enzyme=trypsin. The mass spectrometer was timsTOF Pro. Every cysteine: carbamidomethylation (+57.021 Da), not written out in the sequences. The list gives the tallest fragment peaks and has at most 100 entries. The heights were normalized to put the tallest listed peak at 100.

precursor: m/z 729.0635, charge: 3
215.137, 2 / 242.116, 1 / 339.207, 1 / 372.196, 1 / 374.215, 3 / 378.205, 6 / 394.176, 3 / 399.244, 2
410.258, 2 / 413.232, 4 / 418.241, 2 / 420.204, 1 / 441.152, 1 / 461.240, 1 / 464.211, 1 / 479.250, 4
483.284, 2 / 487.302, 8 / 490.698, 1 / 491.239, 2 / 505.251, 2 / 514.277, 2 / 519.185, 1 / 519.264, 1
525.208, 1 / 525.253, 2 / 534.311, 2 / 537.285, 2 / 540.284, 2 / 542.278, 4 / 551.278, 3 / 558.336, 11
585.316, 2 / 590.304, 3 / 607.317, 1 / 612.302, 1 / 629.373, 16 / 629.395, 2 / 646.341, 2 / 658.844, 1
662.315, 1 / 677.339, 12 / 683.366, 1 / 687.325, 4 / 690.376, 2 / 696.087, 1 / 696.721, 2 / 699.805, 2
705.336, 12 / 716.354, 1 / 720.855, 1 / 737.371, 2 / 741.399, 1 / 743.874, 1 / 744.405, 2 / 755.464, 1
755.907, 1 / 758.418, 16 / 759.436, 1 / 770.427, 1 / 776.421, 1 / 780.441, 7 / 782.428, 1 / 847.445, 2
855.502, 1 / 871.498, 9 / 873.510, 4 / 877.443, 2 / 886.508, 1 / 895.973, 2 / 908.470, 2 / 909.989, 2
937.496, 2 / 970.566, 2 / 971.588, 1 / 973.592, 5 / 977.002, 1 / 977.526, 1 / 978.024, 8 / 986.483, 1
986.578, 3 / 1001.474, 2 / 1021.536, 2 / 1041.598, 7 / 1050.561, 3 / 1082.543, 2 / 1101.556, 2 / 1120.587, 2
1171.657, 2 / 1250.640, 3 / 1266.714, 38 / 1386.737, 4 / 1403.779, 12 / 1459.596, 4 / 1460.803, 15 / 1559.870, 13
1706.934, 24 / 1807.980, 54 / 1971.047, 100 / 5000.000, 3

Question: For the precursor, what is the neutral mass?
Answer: Neutral mass = 3 × (m/z − 1.00728) = 2184.169 Da.

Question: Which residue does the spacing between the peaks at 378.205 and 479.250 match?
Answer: The gap comes to 101.045. The residue that fits is threonine (T), residue mass 101.048.

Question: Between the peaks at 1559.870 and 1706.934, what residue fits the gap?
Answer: A gap of 147.064 fits phenylalanine (F), residue mass 147.068.

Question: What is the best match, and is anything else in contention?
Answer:
1. TIYTFVGHPQAVIEAALAAGR | 0.99

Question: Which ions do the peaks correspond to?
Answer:
ion	m/z
b2	215.137
y4	374.215
b3	378.205
b4-18	461.240
b4	479.250
y5	487.302
y6	558.336
y7	629.373
y8-17	741.399
y8	758.418
y16^2	780.441
y9	871.498
y18-17^2	895.973
y10	970.566
b19^2	977.526
y11	1041.598
y13	1266.714
y14-17	1386.737
y14	1403.779
y15	1460.803
y16	1559.870
y17	1706.934
y18	1807.980
y19	1971.047

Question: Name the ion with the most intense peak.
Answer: The signal at m/z 1971.047 corresponds to y19, namely the last 19 residues (YTFVGHPQAVIEAALAAGR), charge 1+.

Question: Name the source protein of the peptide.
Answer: Formimidoyltransferase-cyclodeaminase (XAT740_LOCUS21556, A0A814TJS2, Adineta ricciae), residues 456 to 476 (shared; other genes: 6).

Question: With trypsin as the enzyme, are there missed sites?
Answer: There are none.